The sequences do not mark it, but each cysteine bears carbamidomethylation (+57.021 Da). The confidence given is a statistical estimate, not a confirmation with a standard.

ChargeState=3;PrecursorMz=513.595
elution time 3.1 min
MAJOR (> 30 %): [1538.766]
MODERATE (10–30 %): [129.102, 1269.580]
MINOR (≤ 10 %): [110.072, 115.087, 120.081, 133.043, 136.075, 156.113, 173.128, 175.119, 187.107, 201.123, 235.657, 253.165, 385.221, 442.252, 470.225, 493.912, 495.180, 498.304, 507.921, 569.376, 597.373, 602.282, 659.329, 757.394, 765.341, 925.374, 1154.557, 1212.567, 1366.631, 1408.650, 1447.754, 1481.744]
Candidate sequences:
  LRDLVCYCRARG, probability 90%
Modified residues: only the fixed ones
Elemental formula: C63H107N23O18S2
Monoisotopic mass: 1537.7606 Da
Bond coverage: 5 of 11
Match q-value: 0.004
Precursor neutral mass: 1537.763 Da
Ion assignments: {"immonium C(cam)": 133.04, "immonium Y": 136.08, "b2-NH3": 253.17, "b3": 385.22, "y4-NH3": 442.25, "b4": 498.30, "parent-NH3 3+": 507.92, "a5": 569.38, "b5": 597.37, "y5-NH3": 602.28, "b6": 757.39, "y6-NH3": 765.34, "y7-NH3": 925.37, "y9": 1154.56, "y10": 1269.58, "y11-NH3": 1408.65, "parent": 1538.77}

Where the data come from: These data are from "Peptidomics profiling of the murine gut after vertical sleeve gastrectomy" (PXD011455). The sample under study is from Mus musculus. The study asks whether raised plasma GLP-1 and PYY after bariatric surgery come from changes in gut hormone production. Peptides were profiled in stomach, intestinal regions and pancreas of mice after vertical sleeve gastrectomy or sham surgery. Conditions of this sample: extract: 80% acetonitrile supernatant, HLB solid phase extraction, reduced and alkylated peptides. Proteolytic digestion was not part of the sample preparation. Mass spectrometer: Q Exactive.